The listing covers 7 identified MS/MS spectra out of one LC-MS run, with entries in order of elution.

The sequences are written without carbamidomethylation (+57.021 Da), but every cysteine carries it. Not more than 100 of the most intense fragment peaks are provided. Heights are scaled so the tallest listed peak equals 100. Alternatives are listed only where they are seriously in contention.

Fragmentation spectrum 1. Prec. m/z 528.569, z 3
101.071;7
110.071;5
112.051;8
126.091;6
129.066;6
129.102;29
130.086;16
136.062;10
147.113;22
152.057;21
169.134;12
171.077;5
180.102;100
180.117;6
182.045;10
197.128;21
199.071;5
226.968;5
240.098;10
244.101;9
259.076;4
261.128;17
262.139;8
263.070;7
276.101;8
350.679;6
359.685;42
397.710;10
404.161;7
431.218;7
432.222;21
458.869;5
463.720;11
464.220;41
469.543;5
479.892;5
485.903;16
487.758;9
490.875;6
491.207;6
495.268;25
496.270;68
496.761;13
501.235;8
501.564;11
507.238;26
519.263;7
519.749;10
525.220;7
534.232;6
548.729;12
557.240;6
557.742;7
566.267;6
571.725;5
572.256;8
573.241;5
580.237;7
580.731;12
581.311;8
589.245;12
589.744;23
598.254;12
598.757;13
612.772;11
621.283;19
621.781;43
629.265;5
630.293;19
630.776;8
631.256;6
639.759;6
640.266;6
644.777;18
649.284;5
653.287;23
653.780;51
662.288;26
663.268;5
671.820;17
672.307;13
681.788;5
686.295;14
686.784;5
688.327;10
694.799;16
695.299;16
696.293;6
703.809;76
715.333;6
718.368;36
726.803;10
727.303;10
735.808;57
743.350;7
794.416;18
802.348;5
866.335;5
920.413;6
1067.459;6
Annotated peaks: 147.113 = y1 +K, 262.139 = y2 +D, 581.311 = y4 +RY, 718.368 = y5 +H, 359.685 = y5++, 920.413 = y7 +SD, 1067.459 = y8 +M[Oxidation], 534.232 = y8++, 598.254 = y9++ +Q, 662.288 = y10++ +Q, 735.808 = y11++ +M[Oxidation], 490.875 = y11+++, 261.128 = b2 +IM[Oxidation], 866.335 = b7, 129.102 = y1-H2O, 130.086 = y1-NH3, 350.679 = y5-H2O++, 525.220 = y8-H2O++, 589.245 = y9-H2O++, 589.744 = y9-NH3++, 630.293 = y10-CH4SO++, 653.287 = y10-H2O++, 653.780 = y10-NH3++, 703.809 = y11-CH4SO++, 726.803 = y11-H2O++, 727.303 = y11-NH3++, 197.128 = b2-CH4SO, 507.238 = prec-CH4SO+++, 404.161 = internal-M[Oxidation]QQ, 572.256 = internal-DHRY, 101.071 = Q immonium, 110.071 = H immonium, 491.207 = y11+++ M+1, 598.757 = y9++ M+1
Sequences that fit:
1. IM[Oxidation]QQM[Oxidation]SDHRYDK, firm
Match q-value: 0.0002

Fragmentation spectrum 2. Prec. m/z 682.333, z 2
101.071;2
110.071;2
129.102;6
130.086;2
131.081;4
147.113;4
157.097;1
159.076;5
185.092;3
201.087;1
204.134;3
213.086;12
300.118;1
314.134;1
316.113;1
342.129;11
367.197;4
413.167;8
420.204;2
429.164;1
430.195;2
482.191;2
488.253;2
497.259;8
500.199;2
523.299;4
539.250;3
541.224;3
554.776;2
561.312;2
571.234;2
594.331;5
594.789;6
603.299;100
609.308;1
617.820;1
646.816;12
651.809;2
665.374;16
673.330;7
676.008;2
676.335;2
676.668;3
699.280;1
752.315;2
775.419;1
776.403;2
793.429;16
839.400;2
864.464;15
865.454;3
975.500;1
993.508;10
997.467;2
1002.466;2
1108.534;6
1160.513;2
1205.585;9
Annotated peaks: 147.113 = y1 +K, 204.134 = y2 +G, 367.197 = y3 +Y, 523.299 = y4 +R, 594.331 = y5 +A, 665.374 = y6 +A, 793.429 = y7 +Q, 864.464 = y8 +A, 993.508 = y9 +E, 497.259 = y9++, 1108.534 = y10 +D, 554.776 = y10++, 1205.585 = y11 +P, 603.299 = y11++, 646.816 = y12++ +S, 159.076 = b2 +AS, 500.199 = b5 +PDE, 571.234 = b6 +A, 997.467 = b10, 129.102 = y1-H2O, 130.086 = y1-NH3, 776.403 = y7-NH3, 975.500 = y9-H2O, 488.253 = y9-H2O++, 594.789 = y11-NH3++, 482.191 = b5-H2O, 752.315 = b8-H2O, 131.081 = a2, 673.330 = prec-H2O++, 157.097 = internal-SP-CO, 185.092 = internal-SP, 201.087 = internal-EA, 213.086 = internal-PD, 300.118 = internal-SPD, 316.113 = internal-DEA, 342.129 = internal-PDE, 413.167 = internal-PDEA, 429.164 = internal-SPDE, 541.224 = internal-PDEAQ, 101.071 = Q immonium
Sequences that fit:
1. ASPDEAQAARYGK, firm
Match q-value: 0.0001

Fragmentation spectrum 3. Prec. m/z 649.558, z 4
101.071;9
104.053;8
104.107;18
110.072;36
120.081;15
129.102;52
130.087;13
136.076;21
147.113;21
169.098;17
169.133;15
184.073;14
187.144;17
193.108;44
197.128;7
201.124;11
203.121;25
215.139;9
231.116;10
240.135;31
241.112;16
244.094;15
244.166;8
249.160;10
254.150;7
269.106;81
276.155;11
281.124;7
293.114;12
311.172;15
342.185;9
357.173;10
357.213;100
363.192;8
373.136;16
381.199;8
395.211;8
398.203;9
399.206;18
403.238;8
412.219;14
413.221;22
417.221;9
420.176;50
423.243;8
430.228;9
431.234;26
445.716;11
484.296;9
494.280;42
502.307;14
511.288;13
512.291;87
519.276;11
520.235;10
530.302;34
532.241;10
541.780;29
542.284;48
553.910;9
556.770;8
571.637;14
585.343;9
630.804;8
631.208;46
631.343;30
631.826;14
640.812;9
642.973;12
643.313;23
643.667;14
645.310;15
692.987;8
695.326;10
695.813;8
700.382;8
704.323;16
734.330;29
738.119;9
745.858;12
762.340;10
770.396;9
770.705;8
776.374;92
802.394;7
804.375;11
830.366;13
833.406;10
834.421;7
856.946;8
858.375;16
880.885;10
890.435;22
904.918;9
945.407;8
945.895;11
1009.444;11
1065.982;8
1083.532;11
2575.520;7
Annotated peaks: 147.113 = y1 +K, 276.155 = y2 +E, 363.192 = y3 +S, 519.276 = y5 +GV, 704.323 = y13++, 830.366 = y15++ +HD, 553.910 = y15+++, 880.885 = y16++ +T, 945.407 = y17++ +E, 1009.444 = y18++ +K, 776.374 = y21+++ +PVL, 269.106 = b2 +HM, 692.987 = b18+++, 129.102 = y1-H2O, 130.087 = y1-NH3, 695.813 = y13-NH3++, 241.112 = a2, 101.071 = Q immonium, 104.053 = M immonium, 110.072 = H immonium
Sequences that fit:
1. HMPVLKETHDERDSTGQDGVSEK, firm
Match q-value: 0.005

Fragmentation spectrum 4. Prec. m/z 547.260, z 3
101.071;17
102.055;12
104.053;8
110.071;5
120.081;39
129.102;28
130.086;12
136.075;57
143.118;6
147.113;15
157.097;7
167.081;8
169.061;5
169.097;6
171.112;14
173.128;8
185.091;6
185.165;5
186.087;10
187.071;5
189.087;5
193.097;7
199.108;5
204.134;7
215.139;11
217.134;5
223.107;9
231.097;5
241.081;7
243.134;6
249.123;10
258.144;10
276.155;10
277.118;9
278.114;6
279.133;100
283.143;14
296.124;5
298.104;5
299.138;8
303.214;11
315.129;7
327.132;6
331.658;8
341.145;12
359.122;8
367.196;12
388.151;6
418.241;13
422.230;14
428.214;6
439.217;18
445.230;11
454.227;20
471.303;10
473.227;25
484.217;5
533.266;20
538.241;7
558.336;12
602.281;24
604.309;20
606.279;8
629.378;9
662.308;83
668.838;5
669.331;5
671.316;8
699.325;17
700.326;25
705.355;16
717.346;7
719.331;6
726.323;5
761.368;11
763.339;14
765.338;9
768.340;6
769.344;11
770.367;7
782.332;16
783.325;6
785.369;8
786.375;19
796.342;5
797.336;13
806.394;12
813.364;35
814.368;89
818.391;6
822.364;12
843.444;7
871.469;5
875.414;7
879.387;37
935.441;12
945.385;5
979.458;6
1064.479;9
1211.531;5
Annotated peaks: 147.113 = y1 +K, 276.155 = y2 +E, 439.217 = y3 +Y, 602.281 = y4 +Y, 765.338 = y5 +Y, 822.364 = y6 +G, 879.387 = y7 +G, 719.331 = y12++, 662.308 = b6, 331.658 = b6++, 761.368 = b7 +V, 818.391 = b8 +G, 875.414 = b9 +G, 129.102 = y1-H2O, 130.086 = y1-NH3, 258.144 = y2-H2O, 538.241 = y9-H2O++, 185.091 = b2-H2O, 278.114 = internal-GGY, 102.055 = E immonium, 136.075 = Y immonium
Sequences that fit:
1. TTRTSDVGGYYYEK, firm
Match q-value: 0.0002

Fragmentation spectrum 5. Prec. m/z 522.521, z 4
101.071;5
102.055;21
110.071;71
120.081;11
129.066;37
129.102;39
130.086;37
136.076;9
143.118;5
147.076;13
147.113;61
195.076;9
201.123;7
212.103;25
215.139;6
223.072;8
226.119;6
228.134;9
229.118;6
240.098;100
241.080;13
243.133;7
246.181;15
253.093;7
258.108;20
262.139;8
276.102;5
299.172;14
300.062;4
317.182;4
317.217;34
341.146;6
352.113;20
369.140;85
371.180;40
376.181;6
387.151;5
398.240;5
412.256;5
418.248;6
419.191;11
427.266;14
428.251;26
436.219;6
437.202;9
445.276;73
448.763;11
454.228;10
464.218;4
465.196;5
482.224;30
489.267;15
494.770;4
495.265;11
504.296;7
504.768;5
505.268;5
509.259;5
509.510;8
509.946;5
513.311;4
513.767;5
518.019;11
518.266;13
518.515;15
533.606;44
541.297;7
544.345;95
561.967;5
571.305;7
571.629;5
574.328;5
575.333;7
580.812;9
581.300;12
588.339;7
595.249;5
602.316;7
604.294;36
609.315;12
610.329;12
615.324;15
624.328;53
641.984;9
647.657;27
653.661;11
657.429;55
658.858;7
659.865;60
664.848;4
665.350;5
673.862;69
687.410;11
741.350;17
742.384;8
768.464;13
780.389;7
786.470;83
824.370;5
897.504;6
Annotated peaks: 147.113 = y1 +K, 262.139 = y2 +D, 376.181 = y3 +N, 489.267 = y4 +L, 604.294 = y5 +D, 741.350 = y6 +H, 371.180 = y6++, 504.296 = b4, 575.333 = b5 +A, 494.770 = b8++ +QRE, 580.812 = b10++ +AT, 624.328 = b11++ +S, 673.862 = b12++ +V, 495.265 = b13+++ +H, 533.606 = b14+++ +D, 571.305 = b15+++ +L, 609.315 = b16+++ +N, 647.657 = b17+++ +D, 129.102 = y1-H2O, 130.086 = y1-NH3, 615.324 = b11-H2O++, 665.350 = b12-NH3++, 518.019 = prec-H2O++++, 518.266 = prec-NH3++++, 101.071 = Q immonium, 102.055 = E immonium, 110.071 = H immonium, 136.076 = Y immonium, 518.515 = prec-NH3++++ M+1
Sequences that fit:
1. RYLAAQREATSVHDLNDK, firm
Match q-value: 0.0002

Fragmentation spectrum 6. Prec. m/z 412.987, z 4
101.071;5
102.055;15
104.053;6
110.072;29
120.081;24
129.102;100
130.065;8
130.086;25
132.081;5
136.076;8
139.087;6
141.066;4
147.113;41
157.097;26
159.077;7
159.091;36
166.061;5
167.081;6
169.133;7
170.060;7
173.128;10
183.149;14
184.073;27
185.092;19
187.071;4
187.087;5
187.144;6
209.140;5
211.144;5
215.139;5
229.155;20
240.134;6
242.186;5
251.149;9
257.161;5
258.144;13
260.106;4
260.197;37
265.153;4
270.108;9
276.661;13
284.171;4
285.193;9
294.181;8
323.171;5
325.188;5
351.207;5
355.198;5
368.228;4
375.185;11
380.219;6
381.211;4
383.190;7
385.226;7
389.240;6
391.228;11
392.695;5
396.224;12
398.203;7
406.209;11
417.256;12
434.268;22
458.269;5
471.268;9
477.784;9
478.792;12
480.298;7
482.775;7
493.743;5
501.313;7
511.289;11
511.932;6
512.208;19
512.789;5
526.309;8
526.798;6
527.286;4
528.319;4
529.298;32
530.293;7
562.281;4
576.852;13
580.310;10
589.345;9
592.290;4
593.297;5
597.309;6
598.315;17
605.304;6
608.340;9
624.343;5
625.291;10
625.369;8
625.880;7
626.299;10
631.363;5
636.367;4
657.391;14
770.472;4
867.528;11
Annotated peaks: 147.113 = y1 +K, 260.197 = y2 +I, 529.298 = y5 +PGD, 265.153 = y5++, 657.391 = y6 +K, 770.472 = y7 +I, 867.528 = y8 +P, 434.268 = y8++, 477.784 = y9++ +S, 526.309 = y10++ +P, 351.207 = y10+++, 380.219 = y11+++ +S, 285.193 = b3 +KGV, 511.289 = b5 +EP, 598.315 = b6 +S, 129.102 = y1-H2O, 130.086 = y1-NH3, 242.186 = y2-H2O, 396.224 = b4-H2O, 580.310 = b6-H2O, 383.190 = b8-NH3++, 270.108 = internal-PGD, 398.203 = internal-KPGD, 608.340 = internal-PIKPGD, 102.055 = E immonium
Sequences that fit:
1. KGVEPSPSPIKPGDIK, firm
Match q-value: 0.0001

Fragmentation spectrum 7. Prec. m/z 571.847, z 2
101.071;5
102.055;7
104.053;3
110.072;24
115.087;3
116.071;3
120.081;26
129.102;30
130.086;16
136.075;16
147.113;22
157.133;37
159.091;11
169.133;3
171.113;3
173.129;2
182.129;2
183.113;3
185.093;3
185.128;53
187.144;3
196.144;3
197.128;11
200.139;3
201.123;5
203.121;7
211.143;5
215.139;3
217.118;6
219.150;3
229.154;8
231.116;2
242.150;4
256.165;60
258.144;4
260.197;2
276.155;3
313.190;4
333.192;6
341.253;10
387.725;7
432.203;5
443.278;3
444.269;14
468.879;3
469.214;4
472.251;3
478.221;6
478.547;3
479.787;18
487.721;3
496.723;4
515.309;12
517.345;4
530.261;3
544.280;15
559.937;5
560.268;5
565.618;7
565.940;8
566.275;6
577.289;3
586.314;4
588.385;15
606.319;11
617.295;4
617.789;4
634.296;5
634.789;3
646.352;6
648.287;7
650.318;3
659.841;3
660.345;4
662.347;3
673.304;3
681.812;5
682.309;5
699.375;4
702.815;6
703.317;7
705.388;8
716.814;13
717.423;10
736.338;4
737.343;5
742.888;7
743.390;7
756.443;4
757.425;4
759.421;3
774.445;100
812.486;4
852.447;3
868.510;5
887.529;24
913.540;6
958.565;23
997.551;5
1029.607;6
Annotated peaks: 147.113 = y1 +K, 260.197 = y2 +L, 517.345 = y4 +TR, 588.385 = y5 +A, 717.423 = y6 +E, 774.445 = y7 +G, 387.725 = y7++, 887.529 = y8 +I, 444.269 = y8++, 958.565 = y9 +A, 479.787 = y9++, 1029.607 = y10 +A, 515.309 = y10++, 185.128 = b2 +LA, 256.165 = b3 +A, 129.102 = y1-H2O, 130.086 = y1-NH3, 757.425 = y7-NH3, 157.133 = a2, 171.113 = internal-IG, 242.150 = internal-AIG, 102.055 = E immonium
Sequences that fit:
1. LAAIGEATRLK, firm
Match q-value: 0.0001

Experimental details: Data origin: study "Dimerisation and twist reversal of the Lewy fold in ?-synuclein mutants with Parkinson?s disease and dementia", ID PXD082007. This one is from Homo sapiens. Sample conditions: material: brain; extract: sarkosyl-insoluble fraction; method: label-free LC-MS/MS, Q Exactive Plus. The digestion used trypsin. For these spectra the fragmentation method was HCD.